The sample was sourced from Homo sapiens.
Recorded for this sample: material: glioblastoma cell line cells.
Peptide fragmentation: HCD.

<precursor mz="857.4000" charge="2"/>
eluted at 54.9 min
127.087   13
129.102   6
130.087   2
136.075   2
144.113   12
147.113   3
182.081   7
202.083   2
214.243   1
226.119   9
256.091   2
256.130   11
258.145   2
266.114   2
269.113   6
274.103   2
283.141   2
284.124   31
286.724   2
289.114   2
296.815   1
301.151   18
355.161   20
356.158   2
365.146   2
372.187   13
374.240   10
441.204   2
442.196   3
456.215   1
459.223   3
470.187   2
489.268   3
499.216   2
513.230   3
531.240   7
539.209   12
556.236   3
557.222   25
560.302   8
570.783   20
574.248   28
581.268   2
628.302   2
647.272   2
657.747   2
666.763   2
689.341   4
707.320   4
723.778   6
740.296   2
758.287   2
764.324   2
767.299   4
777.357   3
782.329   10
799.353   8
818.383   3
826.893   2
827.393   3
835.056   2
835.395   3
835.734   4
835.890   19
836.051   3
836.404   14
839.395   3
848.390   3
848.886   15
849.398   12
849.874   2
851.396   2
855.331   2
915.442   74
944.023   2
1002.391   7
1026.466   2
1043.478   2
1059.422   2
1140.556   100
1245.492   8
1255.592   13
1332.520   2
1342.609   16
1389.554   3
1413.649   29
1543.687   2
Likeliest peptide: (carb)-KEASDPQPEEADGGLK (confidence 0.98)
Calculated monoisotopic mass: 1712.7853 Da; Explained intensity: 72%; Protein: F-actin-capping protein subunit alpha-1 (CAPZA1, P52907); Position in protein: 103-118; Protein's organism: Homo sapiens; Order not shown by the fragments: K1-E2, P6-Q7, G13-L15
Peaks accounted for: y11 1140.556, y9 915.442, b2-NH3 284.124, y14 1413.649, b5 574.248, b5-NH3 557.222, y11++ 570.783, b3-NH3 355.161, b2 301.151, y13 1342.609, precursor-NH3++ 848.886, y12 1255.592, b3 372.187, a1 144.113, b7-NH3 782.329, y4 374.240, PQ internal 226.119, y6 560.302, b7 799.353, y1-H2O 129.102, y14++ 707.320, y7 689.341, precursor-H2O++ 848.390, y5 489.268, b4-NH3 442.196, y8 818.383, b5-H2O 556.236, y1 147.113, b9++ 513.230, b4 459.223, y1-NH3 130.087, y10-NH3 1026.466, y12++ 628.302, b2-H2O 283.141, ASD-H2O internal 256.091, b4-H2O 441.204, ASD internal 274.103